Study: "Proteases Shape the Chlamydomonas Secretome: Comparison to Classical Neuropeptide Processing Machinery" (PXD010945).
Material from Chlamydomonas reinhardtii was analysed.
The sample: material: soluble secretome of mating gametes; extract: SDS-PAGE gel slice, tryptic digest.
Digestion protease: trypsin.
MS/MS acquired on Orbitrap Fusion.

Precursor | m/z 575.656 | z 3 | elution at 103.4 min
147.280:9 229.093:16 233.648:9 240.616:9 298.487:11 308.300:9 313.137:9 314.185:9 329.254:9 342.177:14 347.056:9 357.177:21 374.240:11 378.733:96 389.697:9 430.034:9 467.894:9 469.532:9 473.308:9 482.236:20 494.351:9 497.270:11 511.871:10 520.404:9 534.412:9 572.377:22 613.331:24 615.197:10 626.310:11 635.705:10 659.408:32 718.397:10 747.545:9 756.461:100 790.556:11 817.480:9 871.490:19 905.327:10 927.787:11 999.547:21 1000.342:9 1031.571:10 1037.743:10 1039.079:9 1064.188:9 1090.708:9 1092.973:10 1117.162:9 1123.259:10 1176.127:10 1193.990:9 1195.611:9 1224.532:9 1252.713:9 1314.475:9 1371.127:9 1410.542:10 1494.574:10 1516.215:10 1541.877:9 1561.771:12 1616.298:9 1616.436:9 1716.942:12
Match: NNLSAILGADPSVVNIK
Confidence in the match: 99%
Close rivals: -
Modifications: none
Chemical formula: C75H129N21O25
Backbone bonds with an ion: 10 of 16
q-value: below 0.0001
Protein match: 2-C-methyl-D-erythritol 2,4-cyclodiphosphate synthase (CHLRE_12g503550v5, A8IJL3)
Organism: Chlamydomonas reinhardtii
Observed mass: 1723.946 Da
Fragment annotation: 756.461 [y7] | 378.733 [y7++] | 659.408 [y6] | 613.331 [b6] | 572.377 [y5] | 999.547 [y10] | 357.177 [internal-LGAD] | 482.236 [b5-H2O] | 871.490 [y8] | 229.093 [b2] | 342.177 [b3] | 374.240 [y3] | 497.270 [internal-PSVVN] | 473.308 [y4] | 314.185 [a3]